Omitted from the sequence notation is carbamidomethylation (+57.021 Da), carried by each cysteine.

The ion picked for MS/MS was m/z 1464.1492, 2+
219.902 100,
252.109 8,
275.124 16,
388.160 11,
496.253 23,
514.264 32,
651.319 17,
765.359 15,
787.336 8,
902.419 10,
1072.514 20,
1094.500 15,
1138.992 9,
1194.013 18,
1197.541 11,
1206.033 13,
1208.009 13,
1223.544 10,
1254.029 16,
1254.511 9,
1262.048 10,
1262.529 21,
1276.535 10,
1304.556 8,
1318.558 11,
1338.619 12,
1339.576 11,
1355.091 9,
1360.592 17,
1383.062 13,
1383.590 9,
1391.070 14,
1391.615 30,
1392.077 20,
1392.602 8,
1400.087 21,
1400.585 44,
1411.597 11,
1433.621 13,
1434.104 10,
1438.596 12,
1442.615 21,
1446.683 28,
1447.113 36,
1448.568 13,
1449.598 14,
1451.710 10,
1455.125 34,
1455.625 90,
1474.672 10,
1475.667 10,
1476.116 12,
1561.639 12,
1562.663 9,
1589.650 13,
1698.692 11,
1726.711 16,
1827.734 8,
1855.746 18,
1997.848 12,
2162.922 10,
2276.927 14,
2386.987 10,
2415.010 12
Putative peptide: SNWEAGNTFTCSVLHEGLHNHHTEK with a sodium ion in place of a proton (+21.982 Da); the site is not settled
ID confidence: uncertain
Measured neutral mass: 2926.284 Da
Fragment assignments:
mz,ion
388.160,b3+
496.253,y4-H2O+
514.264,y4+
651.319,y5+
765.359,y6+
902.419,y7+
1072.514,y9+
1138.992,b20++
1262.048,y22-NH3++
1338.619,y11+
1355.091,y23-NH3++
1391.070,b24++
1411.597,y24-H2O++
1451.710,y12+
1455.125,precursor-H2O++
1455.625,precursor-NH3++
1589.650,b14+
1726.711,b15+
1855.746,b16+
2162.922,b19+
2276.927,b20+

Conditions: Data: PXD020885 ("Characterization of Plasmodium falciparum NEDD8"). Sample organism: Saccharomyces cerevisiae. Experimental condition: strain: BY4741; material: anti-HA immunoprecipitate of cell lysate; genotype: rub1 deletion expressing HA-tagged yeast Rub1; treatment: anti-HA immunoprecipitation; medium: YPD; extract: in-gel tryptic digest. Digestion enzyme: trypsin. Mass spectrometer Q Exactive HF, fragmentation HCD.